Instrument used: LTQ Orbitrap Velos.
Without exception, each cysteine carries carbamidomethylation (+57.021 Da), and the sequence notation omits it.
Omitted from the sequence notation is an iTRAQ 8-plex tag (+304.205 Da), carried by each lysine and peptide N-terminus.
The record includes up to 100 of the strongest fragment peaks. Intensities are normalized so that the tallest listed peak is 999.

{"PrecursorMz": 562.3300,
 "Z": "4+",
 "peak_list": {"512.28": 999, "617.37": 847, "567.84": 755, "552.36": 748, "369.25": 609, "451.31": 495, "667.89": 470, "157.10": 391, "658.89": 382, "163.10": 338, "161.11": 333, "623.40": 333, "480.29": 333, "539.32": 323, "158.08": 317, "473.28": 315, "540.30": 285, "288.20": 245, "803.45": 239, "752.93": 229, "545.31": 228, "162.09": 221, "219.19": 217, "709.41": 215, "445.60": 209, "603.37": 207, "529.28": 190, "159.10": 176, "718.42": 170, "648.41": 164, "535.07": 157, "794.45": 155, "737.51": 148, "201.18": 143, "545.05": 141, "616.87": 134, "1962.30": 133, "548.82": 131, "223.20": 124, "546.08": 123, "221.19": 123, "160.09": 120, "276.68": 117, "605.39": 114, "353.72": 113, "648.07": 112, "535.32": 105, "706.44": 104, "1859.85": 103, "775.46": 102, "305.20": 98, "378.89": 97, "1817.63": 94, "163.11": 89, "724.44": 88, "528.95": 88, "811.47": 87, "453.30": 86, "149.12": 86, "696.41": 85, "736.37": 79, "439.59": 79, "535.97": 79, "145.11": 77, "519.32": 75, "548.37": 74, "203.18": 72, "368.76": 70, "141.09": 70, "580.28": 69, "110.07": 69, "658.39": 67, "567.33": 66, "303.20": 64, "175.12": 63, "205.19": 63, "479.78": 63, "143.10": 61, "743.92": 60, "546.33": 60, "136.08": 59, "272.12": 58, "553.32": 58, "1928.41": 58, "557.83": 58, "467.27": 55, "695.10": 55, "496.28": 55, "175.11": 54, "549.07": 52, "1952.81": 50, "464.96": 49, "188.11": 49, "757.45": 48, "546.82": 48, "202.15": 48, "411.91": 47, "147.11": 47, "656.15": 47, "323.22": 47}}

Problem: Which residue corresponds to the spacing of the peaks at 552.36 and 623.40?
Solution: The observed gap, 71.04, agrees with the residue mass of alanine (A), 71.04.

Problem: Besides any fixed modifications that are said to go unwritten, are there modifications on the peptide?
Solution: Modifications to report: none.

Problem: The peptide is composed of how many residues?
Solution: The peptide has 14 residues.

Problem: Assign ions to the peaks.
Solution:
451.31	y_1 +K
552.36	y_2 +T
276.68	y_2 2+
623.40	y_3 +A
724.44	y_4 +T
811.47	y_5 +S
737.51	b_1 +K
369.25	b_1 2+
453.30	b_3 2+ +PA
539.32	b_5 2+ +GD
567.84	b_6 2+ +G
617.37	b_7 2+ +V
667.89	b_8 2+ +T
718.42	b_9 2+ +T
605.39	y_3-H2O
303.20	y_3-H2O 2+
706.44	y_4-H2O
353.72	y_4-H2O 2+
794.45	y_5-NH3
658.89	b_8-H2O 2+
709.41	b_9-H2O 2+
752.93	b_10-H2O 2+
803.45	b_11-H2O 2+
557.83	p-H2O 4+
157.10	int. GV
272.12	int. DGV
305.20	whole tag

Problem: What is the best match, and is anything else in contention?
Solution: KPAGDGVTTSTATK
How sure: 0.99
Competing matches: none found

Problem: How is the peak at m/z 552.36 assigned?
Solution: m/z 552.36: y_2, the last 2 residues (TK), charge 1+.

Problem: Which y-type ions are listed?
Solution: y1, y2, y3, y4 and y5.

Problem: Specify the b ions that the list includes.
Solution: b1, b3, b5, b6, b7, b8 and b9.